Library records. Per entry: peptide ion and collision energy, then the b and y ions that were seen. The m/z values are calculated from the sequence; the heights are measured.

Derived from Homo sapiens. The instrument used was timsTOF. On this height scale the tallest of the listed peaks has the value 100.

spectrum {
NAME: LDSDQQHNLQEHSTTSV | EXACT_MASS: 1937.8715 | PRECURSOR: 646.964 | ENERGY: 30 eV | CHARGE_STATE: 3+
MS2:
229.118 : 58 (b2)
469.702 : 58 (b8(2+))
494.246 : 49 (y5)
631.305 : 41 (y6)
760.347 : 35 (y7)
812.372 : 71 (y14(2+))
817.364 : 50 (b14(2+))
855.888 : 57 (y15(2+))
888.406 : 62 (y8)
911.404 : 45 (b16(2+))
913.401 : 100 (y16(2+))
1115.533 : 7 (y10)
}

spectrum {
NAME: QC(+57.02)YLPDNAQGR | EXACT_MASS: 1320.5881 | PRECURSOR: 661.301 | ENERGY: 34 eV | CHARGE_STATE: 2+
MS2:
289.096 : 41 (b2)
452.160 : 25 (b3)
545.279 : 28 (y5)
662.297 : 66 (b5)
757.359 : 100 (y7)
870.443 : 96 (y8)
1033.506 : 16 (y9)
}

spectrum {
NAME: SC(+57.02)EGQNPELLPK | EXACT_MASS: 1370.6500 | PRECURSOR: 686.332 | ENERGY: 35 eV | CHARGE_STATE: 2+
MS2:
244.166 : 80 (y2)
248.070 : 38 (b2)
357.250 : 19 (y3)
377.113 : 68 (b3)
562.193 : 100 (b5)
676.236 : 18 (b6)
696.429 : 71 (y6)
810.472 : 10 (y7)
995.552 : 22 (y9)
1015.415 : 71 (b9)
1124.595 : 28 (y10)
1128.499 : 53 (b10)
1225.552 : 16 (b11)
}

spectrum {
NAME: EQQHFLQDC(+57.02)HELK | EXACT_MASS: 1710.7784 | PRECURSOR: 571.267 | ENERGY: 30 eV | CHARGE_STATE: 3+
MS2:
260.197 : 26 (y2)
343.668 : 51 (y5(2+))
465.211 : 60 (y7(2+))
523.226 : 44 (b4)
526.298 : 52 (y4)
595.287 : 51 (y9(2+))
662.280 : 44 (b10(2+))
663.817 : 43 (y10(2+))
670.294 : 40 (b5)
686.329 : 23 (y5)
726.802 : 34 (b11(2+))
727.846 : 82 (y11(2+))
783.344 : 59 (b12(2+))
783.378 : 12 (b6)
801.356 : 43 (y6)
911.437 : 63 (b7)
929.415 : 100 (y7)
1189.567 : 24 (y9)
}

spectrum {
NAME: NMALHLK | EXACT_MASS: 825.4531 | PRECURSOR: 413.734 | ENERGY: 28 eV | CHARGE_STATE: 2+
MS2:
246.091 : 78 (b2)
260.197 : 78 (y2)
397.256 : 77 (y3)
510.340 : 39 (y4)
567.271 : 39 (b5)
581.377 : 100 (y5)
712.417 : 74 (y6)
}

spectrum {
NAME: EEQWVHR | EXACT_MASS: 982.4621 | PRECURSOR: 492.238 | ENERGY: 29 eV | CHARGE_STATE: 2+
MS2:
175.119 : 18 (y1)
312.178 : 79 (y2)
411.246 : 100 (y3)
573.230 : 18 (b4)
672.299 : 13 (b5)
725.384 : 8 (y5)
809.358 : 20 (b6)
}

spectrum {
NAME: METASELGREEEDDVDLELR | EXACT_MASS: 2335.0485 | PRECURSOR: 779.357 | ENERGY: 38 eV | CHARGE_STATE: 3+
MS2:
261.090 : 60 (b2)
362.138 : 49 (b3)
417.246 : 8 (y3)
530.330 : 43 (y4)
616.786 : 58 (y10(2+))
645.357 : 46 (y5)
744.425 : 45 (y6)
787.868 : 82 (y13(2+))
844.410 : 49 (y14(2+))
859.452 : 25 (y7)
908.932 : 60 (y15(2+))
952.448 : 100 (y16(2+))
974.479 : 46 (y8)
975.456 : 7 (b9)
987.966 : 19 (y17(2+))
1038.490 : 62 (y18(2+))
1103.011 : 62 (y19(2+))
1103.521 : 44 (y9)
}

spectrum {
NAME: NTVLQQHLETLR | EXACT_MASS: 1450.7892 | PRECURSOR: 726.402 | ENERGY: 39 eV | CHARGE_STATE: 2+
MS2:
288.203 : 39 (y2)
315.166 : 100 (b3)
389.251 : 34 (y3)
428.250 : 51 (b4)
518.293 : 96 (y4)
556.309 : 51 (b5)
631.377 : 76 (y5)
684.367 : 17 (b6)
768.436 : 32 (y6)
821.426 : 46 (b7)
896.495 : 45 (y7)
1024.553 : 93 (y8)
1063.553 : 34 (b9)
1137.637 : 47 (y9)
1236.706 : 53 (y10)
}

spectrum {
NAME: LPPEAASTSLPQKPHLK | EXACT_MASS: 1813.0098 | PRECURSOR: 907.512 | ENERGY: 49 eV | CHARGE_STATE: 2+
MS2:
308.197 : 65 (b3)
494.309 : 100 (y4)
508.277 : 55 (b5)
579.314 : 38 (b6)
767.393 : 53 (b8)
847.515 : 18 (y7)
854.425 : 53 (b9)
967.509 : 45 (b10)
1047.631 : 59 (y9)
1148.679 : 76 (y10)
1377.785 : 34 (y13)
}